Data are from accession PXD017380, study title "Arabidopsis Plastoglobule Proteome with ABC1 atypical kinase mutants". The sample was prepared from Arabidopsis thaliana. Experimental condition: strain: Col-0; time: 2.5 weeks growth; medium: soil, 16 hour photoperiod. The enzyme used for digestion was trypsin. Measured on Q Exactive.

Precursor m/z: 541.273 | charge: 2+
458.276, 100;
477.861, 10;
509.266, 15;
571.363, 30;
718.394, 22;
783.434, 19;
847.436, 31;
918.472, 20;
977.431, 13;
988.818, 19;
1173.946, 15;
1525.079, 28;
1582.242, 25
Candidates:
- YAEM(ox)IPSVR [very strong]
PTMs: oxidation on M4 | Monoisotopic mass: 1080.5274 Da | Share of listed intensity explained: 64% | Backbone bonds with an ion: 5 of 8 | From protein: Actin-related protein 4 (ARP4, Q84M92) | Location: 327-335 | Organism: Arabidopsis thaliana | Neutral mass: 1080.531 Da | Stretches of unproven order: P6-R9
Fragment ions: [(458.276, "y4"), (571.363, "y5"), (718.394, "y6"), (847.436, "y7"), (918.472, "y8"), (783.434, "y7-CH4SO")]